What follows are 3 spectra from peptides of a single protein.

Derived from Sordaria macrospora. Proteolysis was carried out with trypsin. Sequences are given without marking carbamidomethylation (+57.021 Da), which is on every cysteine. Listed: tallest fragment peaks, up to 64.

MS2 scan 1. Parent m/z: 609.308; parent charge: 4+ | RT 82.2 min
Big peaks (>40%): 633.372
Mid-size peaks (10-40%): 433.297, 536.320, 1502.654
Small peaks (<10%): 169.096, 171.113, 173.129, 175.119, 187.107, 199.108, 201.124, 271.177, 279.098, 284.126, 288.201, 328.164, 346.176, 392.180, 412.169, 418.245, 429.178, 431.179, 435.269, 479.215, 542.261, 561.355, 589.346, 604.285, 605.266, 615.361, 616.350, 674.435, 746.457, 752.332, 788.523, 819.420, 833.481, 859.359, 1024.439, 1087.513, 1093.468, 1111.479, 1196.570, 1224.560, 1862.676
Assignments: y5 (633.372); b12 (1502.654); y4 (536.320); y3 (435.269); y7 (833.481); y1 (175.119); y5-H2O (615.361); b10 (1224.560); internal LS (201.124); internal VS (187.107); internal LS-CO (173.129); internal PT-CO (171.113); y5-NH3 (616.350); b9-H2O (1093.468); b8 (1024.439); internal YD (279.098); a10 (1196.570); y6 (746.457); internal SLYD (479.215); b9 (1111.479); b5-H2O (605.266); internal PT (199.108); internal PTF-H2O (328.164); y2-NH3 (271.177); b10-NH3^2 (604.285); internal LYD (392.180); y3-NH3 (418.245); internal VS-H2O (169.096); internal PTF (346.176); y2 (288.201)
Hits:
#1 (ac)-AEDKHQCLSLYDVSIPTFLR - secure

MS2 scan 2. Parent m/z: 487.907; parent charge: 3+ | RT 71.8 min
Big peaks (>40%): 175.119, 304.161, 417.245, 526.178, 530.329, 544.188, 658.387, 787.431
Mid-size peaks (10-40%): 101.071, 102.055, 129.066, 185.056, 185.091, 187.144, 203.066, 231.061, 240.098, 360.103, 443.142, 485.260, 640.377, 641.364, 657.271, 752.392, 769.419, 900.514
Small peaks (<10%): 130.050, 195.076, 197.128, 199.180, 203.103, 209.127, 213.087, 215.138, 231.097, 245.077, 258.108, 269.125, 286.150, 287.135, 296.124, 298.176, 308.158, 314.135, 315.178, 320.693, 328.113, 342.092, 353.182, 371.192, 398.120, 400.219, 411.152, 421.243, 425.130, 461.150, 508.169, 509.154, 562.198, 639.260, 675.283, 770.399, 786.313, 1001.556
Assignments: y3 (417.245); y4 (530.329); y5 (658.387); y6 (787.431); y2 (304.161); b5-H2O (544.188); y1 (175.119); b2 (231.061); immonium E (102.055); y5-NH3 (641.364); b3 (360.103); b4-H2O (443.142); a2 (203.066); b6-H2O (657.271); y6-H2O (769.419); internal EQ-H2O (240.098); internal TT-H2O (185.091); internal TI-CO (187.144); y5-H2O (640.377); y7 (900.514); immonium Q (101.071); internal TI (215.138); y5-H2O^2 (320.693); b5 (562.198); y6-NH3 (770.399); internal EQ (258.108); y2-NH3 (287.135); b4 (461.150); internal IEQ (371.192); internal DE (245.077); internal IEQ-H2O (353.182); internal TT (203.103); internal TI-H2O (197.128); internal ET-H2O (213.087); y3-NH3 (400.219); y8 (1001.556); y3^2 (209.127); b6 (675.283); internal ET (231.097); b7-H2O (786.313); b3-H2O (342.092); y2-H2O (286.150)
Hits:
#1 DDETTIEQLIER - secure

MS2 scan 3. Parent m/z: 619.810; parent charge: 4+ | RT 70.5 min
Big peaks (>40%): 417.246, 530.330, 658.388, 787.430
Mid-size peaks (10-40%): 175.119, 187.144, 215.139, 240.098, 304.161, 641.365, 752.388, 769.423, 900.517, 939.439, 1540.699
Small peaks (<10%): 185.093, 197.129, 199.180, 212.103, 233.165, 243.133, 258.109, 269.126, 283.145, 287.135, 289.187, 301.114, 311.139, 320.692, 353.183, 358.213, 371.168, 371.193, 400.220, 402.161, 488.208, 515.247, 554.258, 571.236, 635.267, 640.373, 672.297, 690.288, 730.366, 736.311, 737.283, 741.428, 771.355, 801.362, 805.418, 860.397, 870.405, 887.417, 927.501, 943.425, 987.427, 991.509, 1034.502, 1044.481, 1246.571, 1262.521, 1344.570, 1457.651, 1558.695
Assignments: y6 (787.430); y5 (658.388); y3 (417.246); y4 (530.330); y2 (304.161); b2 (215.139); y1 (175.119); a2 (187.144); y7 (900.517); y6-H2O (769.423); y5-NH3 (641.365); internal EQ-H2O (240.098); b5 (515.247); b15-H2O (1558.695); internal IE (243.133); b4 (400.220); y2-NH3 (287.135); y5-H2O^2 (320.692); y5-H2O (640.373); internal IEQ-H2O (353.183); b2-H2O (197.129); b14-H2O (1457.651); internal TGQD (402.161); internal GQD (301.114); b9-NH3 (870.405); internal EQ (258.109); internal IEQ (371.193); b6-H2O (554.258)
Hits:
#1 LTGQDGPAFKDDETTIEQLIER - secure

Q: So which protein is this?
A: DUF1993 domain-containing protein (SMACR_03562, A0A8S9A592).

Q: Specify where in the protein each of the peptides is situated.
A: AEDKHQCLSLYDVSIPTFLR (2-21), LTGQDGPAFKDDETTIEQLIER (77-98), DDETTIEQLIER (87-98).

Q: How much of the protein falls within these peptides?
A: The peptides cover 42 of the 181 residues, i.e. 23%.